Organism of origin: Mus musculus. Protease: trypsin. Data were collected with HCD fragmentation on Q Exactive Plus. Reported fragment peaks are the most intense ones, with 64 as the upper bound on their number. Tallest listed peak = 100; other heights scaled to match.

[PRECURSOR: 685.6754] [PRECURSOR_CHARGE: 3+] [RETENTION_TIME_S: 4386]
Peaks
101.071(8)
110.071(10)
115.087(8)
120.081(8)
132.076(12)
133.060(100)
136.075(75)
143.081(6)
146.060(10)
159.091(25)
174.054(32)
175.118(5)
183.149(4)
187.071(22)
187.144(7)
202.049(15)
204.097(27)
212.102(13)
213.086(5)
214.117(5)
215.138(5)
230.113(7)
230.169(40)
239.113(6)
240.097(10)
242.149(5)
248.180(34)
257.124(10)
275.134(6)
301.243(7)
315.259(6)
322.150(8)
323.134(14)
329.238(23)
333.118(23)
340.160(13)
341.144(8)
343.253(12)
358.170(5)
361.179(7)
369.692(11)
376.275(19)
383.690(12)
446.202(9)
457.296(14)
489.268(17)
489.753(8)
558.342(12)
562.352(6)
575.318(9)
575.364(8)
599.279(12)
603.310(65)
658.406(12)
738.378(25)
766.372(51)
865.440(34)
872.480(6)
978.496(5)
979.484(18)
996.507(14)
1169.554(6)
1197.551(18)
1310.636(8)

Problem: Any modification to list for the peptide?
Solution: Yes. Modification entry: a TMT 6/10/11-plex tag on the N-terminus, carbamidomethylation on C2 and dioxidation on W7.

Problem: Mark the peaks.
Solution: 101.07: Imm-Q; 115.09: internal AA-28; 133.06: y(1); 136.08: Imm-Y; 143.08: internal AA; 159.09: Imm-W; 187.07: y(2)-17; 187.14: internal TI-28; 204.10: y(2); 212.10: internal QT-18; 214.12: internal VN; 215.14: internal TI; 230.11: internal QT; 230.17: whole tag; 242.15: internal IQ; 257.12: y(3)-18; 275.13: y(3); 301.24: a(1); 329.24: b(1); 333.12: internal NW(diox); 340.16: internal QQT-18; 358.17: internal QQT; 446.20: internal NW(diox)I; 489.27: b(2); 575.32: a(3); 603.31: b(3); 738.38: a(4); 766.37: b(4); 865.44: b(5); 979.48: b(6); 1169.55: a(7); 1197.55: b(7); 1310.64: b(8)

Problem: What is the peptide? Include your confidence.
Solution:
1) (tmt)-VC(cam)NYVNW(diox)IQQTIAAN - probable, 90%

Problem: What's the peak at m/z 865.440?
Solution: Assignment for m/z 865.440: b(5), i.e. the first 5 residues (VCNYV), charge 1+.